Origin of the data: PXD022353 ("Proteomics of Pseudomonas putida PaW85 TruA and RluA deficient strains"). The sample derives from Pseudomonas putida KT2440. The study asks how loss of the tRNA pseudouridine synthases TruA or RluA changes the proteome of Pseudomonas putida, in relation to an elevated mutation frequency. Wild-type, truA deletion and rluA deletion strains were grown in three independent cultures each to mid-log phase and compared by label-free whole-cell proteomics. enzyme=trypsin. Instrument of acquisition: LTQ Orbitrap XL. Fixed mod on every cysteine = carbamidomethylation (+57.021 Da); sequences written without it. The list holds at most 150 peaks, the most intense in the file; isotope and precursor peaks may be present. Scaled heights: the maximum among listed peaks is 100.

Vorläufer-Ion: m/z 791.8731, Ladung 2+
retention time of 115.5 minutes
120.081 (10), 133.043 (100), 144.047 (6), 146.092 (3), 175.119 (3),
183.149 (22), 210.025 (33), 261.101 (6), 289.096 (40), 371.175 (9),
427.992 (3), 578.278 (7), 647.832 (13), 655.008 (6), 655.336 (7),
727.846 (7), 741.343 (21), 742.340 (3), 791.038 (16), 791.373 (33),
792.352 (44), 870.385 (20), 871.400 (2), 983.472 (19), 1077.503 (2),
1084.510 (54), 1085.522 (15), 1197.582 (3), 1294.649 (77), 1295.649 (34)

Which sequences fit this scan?
#1 GACPITLEYTGSDAK [very strong]

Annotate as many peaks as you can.
- 133.043: immonium C(cam)
- 261.101: a3+
- 289.096: b3+
- 371.175: y7++
- 578.278: y6+
- 647.832: y12++
- 727.846: y13++
- 741.343: y7+
- 742.340: y7+ M+1
- 870.385: y8+
- 983.472: y9+
- 1084.510: y10+
- 1085.522: y10+ M+1
- 1294.649: y12+
- 1295.649: y12+ M+1

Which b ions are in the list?
b3.

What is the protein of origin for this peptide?
DNA polymerase III subunit alpha (dnaEA, Q88MG5), residues 1125 to 1139.

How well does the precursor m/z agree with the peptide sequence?
Taking 791.8745 as the calculated m/z, the error equals -1.8 ppm.

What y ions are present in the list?
y6, y7, y8, y9, y10, y12 and y13.